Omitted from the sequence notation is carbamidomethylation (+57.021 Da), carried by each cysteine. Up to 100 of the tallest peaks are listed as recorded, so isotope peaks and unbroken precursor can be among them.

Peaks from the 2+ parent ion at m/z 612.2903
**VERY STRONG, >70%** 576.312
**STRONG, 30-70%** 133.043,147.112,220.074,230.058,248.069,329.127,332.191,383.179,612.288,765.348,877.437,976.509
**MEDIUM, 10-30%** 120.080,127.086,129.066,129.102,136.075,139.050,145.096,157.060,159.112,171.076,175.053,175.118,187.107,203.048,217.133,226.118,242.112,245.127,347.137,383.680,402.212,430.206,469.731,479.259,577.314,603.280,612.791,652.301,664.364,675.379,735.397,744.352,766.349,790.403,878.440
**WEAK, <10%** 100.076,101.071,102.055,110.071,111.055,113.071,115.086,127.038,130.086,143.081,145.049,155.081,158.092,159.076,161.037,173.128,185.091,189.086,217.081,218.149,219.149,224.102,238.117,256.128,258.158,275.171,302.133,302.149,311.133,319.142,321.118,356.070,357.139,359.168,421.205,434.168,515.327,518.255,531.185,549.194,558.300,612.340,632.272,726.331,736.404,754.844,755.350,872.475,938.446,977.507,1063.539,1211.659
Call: CSVSDVPFGGAK 0.99
Chemical formula: C52H82N14O18S | Precursor mass error: +0.7 ppm | Residues whose order the peaks leave open: none
Fragment matches: 101.071 internal GA-CO, 120.080 immonium F, 129.066 internal GA, 129.102 y1-H2O, 130.086 y1-NH3, 133.043 a1, 147.112 y1, 159.112 internal SV-CO, 187.107 internal SV, 217.133 internal PF-CO, 218.149 y2, 220.074 a2, 230.058 b2-H2O, 245.127 internal PF, 248.069 b2, 275.171 y3, 302.133 internal VSD, 302.149 internal PFG, 319.142 a3, 329.127 b3-H2O, 332.191 y4, 347.137 b3, 359.168 internal PFGG, 430.206 internal PFGGA, 434.168 b4, 479.259 y5, 531.185 b5-H2O, 549.194 b5, 576.312 y6, 577.314 y6 M+1, 603.280 parent-H2O^2, 612.288 parent^2, 612.791 parent^2 M+1, 675.379 y7, 790.403 y8, 877.437 y9, 878.440 y9 M+1, 976.509 y10, 977.507 y10 M+1, 1063.539 y11

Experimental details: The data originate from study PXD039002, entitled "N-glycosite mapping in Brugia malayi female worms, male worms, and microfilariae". Origin (species): Brugia malayi. Experimental condition: material: whole worms; time: adult male; treatment: PNGase F deglycosylation in 18O water; extract: total tryptic peptides (no enrichment). Proteolytic enzyme: trypsin. Acquisition was done on Q Exactive.